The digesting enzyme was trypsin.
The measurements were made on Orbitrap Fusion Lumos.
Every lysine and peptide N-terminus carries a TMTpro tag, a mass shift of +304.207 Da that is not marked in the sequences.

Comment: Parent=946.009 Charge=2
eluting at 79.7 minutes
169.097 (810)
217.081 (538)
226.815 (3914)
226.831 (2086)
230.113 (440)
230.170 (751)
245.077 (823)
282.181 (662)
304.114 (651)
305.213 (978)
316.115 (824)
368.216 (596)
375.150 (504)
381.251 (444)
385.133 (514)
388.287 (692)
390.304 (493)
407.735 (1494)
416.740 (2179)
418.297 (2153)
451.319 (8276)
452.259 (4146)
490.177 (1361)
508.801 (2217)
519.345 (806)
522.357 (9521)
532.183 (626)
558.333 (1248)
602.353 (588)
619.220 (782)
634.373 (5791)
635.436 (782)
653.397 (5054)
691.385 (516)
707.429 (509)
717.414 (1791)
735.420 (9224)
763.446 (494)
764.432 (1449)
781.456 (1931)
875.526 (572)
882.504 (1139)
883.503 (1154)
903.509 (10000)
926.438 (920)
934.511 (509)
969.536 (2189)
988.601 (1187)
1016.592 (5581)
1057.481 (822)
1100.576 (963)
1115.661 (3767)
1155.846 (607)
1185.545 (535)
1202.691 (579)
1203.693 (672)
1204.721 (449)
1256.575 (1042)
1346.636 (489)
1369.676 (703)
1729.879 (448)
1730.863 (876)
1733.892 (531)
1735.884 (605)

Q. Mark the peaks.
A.
mz,ion
451.319,y1 +K
522.357,y2 +A
635.436,y3 +L
926.438,b5
1057.481,b6 +M
1185.545,b7 +Q
1256.575,b8 +A
1369.676,b9 +L
305.213,cleaved tag

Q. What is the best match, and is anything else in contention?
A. DFTEEMQALAK, 0.99
Likely also present: LTDTPAIVSTDADEMSTQMAK (3+), giving b2 519.345, b3 634.373, y3 653.397, b4 735.420, y4 781.456, y5 882.504, b6 903.509, y6 969.536, b7 1016.592, y7 1100.576, b8 1115.661, b9 1202.691